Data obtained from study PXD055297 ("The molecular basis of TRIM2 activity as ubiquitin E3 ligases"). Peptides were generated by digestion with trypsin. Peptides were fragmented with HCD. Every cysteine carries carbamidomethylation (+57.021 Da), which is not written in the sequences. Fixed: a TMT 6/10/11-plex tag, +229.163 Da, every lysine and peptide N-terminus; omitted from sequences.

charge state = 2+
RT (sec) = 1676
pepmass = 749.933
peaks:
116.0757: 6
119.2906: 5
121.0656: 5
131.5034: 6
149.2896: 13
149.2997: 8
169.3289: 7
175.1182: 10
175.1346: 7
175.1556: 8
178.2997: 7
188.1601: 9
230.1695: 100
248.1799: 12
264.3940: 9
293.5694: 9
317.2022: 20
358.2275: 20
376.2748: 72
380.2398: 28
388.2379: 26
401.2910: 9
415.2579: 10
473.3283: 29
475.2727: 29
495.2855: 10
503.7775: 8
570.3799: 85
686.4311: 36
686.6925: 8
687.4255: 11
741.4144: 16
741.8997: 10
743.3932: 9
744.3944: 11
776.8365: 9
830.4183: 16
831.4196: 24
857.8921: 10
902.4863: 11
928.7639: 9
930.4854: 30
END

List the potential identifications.
SASPGNSVPPK [99%]

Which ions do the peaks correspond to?
230.1695: cleaved tag
317.2022: b(1)
376.2748: y(1)
388.2379: b(2)
473.3283: y(2)
475.2727: b(3)
570.3799: y(3)
741.4144: precursor-17^2
743.3932: b(6)
830.4183: b(7)

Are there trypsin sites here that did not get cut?
No missed cleavages.